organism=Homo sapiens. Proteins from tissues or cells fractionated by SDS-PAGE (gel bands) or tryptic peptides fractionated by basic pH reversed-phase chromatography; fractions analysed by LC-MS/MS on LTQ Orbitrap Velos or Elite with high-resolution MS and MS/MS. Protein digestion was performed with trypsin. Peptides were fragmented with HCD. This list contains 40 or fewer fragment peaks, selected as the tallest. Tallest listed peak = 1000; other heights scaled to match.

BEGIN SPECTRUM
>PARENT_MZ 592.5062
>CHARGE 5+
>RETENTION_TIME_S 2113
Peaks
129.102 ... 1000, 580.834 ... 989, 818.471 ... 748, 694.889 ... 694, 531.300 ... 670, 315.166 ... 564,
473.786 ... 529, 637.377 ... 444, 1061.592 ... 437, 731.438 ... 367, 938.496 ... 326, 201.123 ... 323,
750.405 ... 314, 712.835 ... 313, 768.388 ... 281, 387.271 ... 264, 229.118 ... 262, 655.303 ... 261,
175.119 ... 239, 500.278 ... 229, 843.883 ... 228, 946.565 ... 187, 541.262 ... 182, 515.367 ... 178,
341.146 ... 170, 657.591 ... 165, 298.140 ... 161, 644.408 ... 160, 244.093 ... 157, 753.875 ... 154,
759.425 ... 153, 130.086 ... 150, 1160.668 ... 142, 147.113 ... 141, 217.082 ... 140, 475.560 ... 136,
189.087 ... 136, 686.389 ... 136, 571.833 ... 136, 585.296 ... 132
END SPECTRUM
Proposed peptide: KADPENIKSEGDGTQDIVDKSSEKLVR, high
Precursor error: +0.2 ppm; Backbone bonds with an ion: 16 of 26; Protein match: Telomere-associated protein RIF1 (RIF1, Q5UIP0); Protein positions: 1505-1531; Species: Homo sapiens; Observed mass: 2957.495 Da; Order taken from the database: K1-D3, P4-E5, K8-G11, D12-Q15, L25-V26
Ion assignments: 175.119 is y1, 189.087 is int SE-CO, 201.123 is int DI-CO, 217.082 is int SE, 229.118 is int DI, 244.093 is int EN, 298.140 is b3-NH3, 315.166 is b3, 341.146 is int PEN, 387.271 is y3, 473.786 is y8²⁺, 515.367 is y4, 531.300 is y9²⁺, 541.262 is b5, 571.833 is y10-H2O²⁺, 580.834 is y10²⁺, 585.296 is b11²⁺, 637.377 is y11²⁺, 644.408 is y5, 655.303 is b6, 694.889 is y12²⁺, 712.835 is b14-H2O²⁺, 731.438 is y6, 750.405 is y13-NH3²⁺, 768.388 is b7, 818.471 is y7, 946.565 is y8, 1061.592 is y9, 1160.668 is y10